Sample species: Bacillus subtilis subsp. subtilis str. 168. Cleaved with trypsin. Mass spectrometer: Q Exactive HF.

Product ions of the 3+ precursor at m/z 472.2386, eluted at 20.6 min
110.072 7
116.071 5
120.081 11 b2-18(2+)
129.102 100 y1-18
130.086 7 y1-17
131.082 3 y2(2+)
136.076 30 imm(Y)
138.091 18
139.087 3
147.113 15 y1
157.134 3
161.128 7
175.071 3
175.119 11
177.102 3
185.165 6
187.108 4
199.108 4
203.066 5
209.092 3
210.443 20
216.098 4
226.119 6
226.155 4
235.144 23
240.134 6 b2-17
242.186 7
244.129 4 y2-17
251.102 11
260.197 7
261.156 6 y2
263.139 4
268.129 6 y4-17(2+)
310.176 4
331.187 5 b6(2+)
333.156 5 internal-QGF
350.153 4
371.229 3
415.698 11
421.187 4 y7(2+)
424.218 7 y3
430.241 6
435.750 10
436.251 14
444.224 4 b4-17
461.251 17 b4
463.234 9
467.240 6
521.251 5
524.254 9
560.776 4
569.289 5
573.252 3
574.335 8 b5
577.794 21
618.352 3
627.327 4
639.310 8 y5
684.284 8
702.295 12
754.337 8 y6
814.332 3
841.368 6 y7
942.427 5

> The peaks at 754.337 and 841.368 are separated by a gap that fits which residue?
The distance between the peaks is 87.031, which fits the residue mass of serine (S), 87.032.

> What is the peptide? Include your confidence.
KQGFISDSQYNK, very high

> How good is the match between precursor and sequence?
Theoretical m/z = 472.2369, thus error = +3.6 ppm.

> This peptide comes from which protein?
Penicillin-binding protein 1A/1B (ponA, P39793), residues 261 to 272.

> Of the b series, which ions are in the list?
b4, b5 and b6.

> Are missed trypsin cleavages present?
The count is 1, after K1.